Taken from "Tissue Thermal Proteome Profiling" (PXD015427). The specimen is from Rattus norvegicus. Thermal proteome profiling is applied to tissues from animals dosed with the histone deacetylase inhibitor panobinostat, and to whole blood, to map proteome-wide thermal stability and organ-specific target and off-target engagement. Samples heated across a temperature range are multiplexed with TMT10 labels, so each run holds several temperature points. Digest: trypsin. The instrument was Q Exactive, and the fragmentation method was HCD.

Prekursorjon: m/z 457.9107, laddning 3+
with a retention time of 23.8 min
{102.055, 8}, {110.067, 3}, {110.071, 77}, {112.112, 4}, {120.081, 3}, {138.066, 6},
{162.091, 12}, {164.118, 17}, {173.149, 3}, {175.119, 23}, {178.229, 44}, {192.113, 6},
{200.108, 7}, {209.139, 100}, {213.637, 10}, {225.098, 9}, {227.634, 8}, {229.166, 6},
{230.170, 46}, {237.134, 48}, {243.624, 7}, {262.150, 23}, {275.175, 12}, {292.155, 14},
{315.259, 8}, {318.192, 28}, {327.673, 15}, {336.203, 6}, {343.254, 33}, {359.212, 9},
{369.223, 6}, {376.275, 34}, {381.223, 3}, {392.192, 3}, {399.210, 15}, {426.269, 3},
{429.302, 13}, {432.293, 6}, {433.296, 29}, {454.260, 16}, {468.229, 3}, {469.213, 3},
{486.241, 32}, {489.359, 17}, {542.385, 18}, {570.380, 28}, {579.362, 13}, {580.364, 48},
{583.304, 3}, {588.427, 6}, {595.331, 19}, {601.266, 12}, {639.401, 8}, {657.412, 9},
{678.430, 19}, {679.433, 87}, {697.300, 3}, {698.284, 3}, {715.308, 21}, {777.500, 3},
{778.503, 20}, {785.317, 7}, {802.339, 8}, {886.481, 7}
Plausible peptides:
- (tmt)-LNLSNDSHSR, 0.99
Mods: a TMT 6/10/11-plex tag on the N-terminus | Calculated mass: 1370.7105 Da | Mass error: -0.2 ppm | Cleavages seen: 8 of 9 | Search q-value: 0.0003 | Precursor neutral mass: 1370.710 Da
Fragment annotation: 110.071 = imm. H, 175.119 = y1, 200.108 = y3²⁺, 230.170 = cleaved tag, 243.624 = y4²⁺, 262.150 = y2, 315.259 = a1, 343.254 = b1, 399.210 = y3, 429.302 = a2, 468.229 = y4-H2O, 469.213 = y4-NH3, 486.241 = y4, 542.385 = a3, 570.380 = b3, 601.266 = y5, 639.401 = b4-H2O, 657.412 = b4, 697.300 = y6-H2O, 698.284 = y6-NH3, 715.308 = y6, 785.317 = y7-NH3, 802.339 = y7, 886.481 = b6